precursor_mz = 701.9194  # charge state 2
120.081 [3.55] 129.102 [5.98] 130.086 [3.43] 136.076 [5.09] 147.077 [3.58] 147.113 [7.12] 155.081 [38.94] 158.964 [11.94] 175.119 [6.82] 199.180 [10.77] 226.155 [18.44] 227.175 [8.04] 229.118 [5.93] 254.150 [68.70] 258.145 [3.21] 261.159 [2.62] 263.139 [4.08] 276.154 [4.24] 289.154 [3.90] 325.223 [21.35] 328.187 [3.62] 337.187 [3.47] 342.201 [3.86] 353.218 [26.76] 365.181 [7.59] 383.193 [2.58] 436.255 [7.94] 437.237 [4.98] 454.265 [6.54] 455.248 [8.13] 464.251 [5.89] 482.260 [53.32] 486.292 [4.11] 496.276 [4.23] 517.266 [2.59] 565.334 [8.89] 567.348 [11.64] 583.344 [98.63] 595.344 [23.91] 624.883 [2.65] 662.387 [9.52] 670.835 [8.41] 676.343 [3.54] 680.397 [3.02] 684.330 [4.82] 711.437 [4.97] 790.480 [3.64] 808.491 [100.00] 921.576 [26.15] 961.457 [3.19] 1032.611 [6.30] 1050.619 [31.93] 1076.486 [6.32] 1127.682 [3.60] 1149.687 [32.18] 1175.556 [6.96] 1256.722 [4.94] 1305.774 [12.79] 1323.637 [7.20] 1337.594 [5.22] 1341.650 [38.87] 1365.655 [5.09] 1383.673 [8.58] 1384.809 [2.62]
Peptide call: PGVVEIPKPPLEK 99%
Elemental formula: C66H111N15O18
Monoisotopic mass: 1401.8232 Da
Precursor mass error: +0.8 ppm
Cleavages seen: 11 of 12
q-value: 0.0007
Source protein: Uncharacterized protein (NCAV_1181, A0A2K5ARR9)
Protein's organism: Candidatus Nitrosocaldus
Observed mass: 1401.824 Da
Specificity: one end was not made by the enzyme
Order not fixed by the main ion series: P10-L11
Peaks accounted for: y1-H2O at 129.10 | y1-NH3 at 130.09 | y1 at 147.11 | b2 at 155.08 | a3 at 226.16 | internal-VE at 229.12 | b3 at 254.15 | y2-H2O at 258.15 | y2 at 276.15 | a4 at 325.22 | internal-VVE at 328.19 | internal-VEI at 342.20 | b4 at 353.22 | internal-PPLE at 437.24 | a5 at 454.27 | b5-H2O at 464.25 | b5 at 482.26 | y4 at 486.29 | y5-H2O at 565.33 | a6 at 567.35 | y5 at 583.34 | b6 at 595.34 | y11^2+ at 624.88 | internal-PKPPLE at 662.39 | y6 at 711.44 | y7-H2O at 790.48 | y7 at 808.49 | y8 at 921.58 | y9-H2O at 1032.61 | y9 at 1050.62 | b11 at 1127.68 | y10 at 1149.69 | b12 at 1256.72 | y12 at 1305.77

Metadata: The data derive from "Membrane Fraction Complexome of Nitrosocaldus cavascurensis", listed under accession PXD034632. The sample was sourced from Candidatus Nitrosocaldus cavascurensis. Recorded for this sample: material: cell membrane fraction; medium: freshwater medium with 1 mM ammonium chloride and 1 mM pyruvate; setting: bioreactor batch culture at 68 °C, pH 7.0; extract: n-dodecyl-beta-D-maltoside solubilized membrane proteins, blue-native PAGE gel bands. Protease for the digest: trypsin. The spectra were recorded on Q Exactive HF. The software merged each recognised isotope cluster into one peak at charge 1.